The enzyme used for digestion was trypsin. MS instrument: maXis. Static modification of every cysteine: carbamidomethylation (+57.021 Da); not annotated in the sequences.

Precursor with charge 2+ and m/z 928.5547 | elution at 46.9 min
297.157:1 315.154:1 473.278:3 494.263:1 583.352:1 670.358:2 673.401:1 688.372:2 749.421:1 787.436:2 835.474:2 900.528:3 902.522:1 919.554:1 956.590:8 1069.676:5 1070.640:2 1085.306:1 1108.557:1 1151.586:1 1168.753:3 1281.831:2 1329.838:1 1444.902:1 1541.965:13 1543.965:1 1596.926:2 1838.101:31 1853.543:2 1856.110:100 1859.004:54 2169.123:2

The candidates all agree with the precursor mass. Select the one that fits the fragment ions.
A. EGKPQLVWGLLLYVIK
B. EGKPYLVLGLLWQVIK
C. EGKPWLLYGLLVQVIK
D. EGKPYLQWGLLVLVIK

Which one? B, EGKPYLVLGLLWQVIK.

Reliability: almost certain, 99%
Ions assigned: y5 673.401; y8 +GLL 956.590; y9 +L 1069.676; y10 +V 1168.753; y11 +L 1281.831; y12 +Y 1444.902; y13 +P 1541.965; b6 688.372; b7 +V 787.436; b8 +L 900.528; b10 +GL 1070.640; b13^2 +LWQ 749.421; b14 +V 1596.926; b3-H2O 297.157; b6-H2O 670.358; b11-H2O^2 583.352; precursor-H2O^2 919.554; precursor 1856.110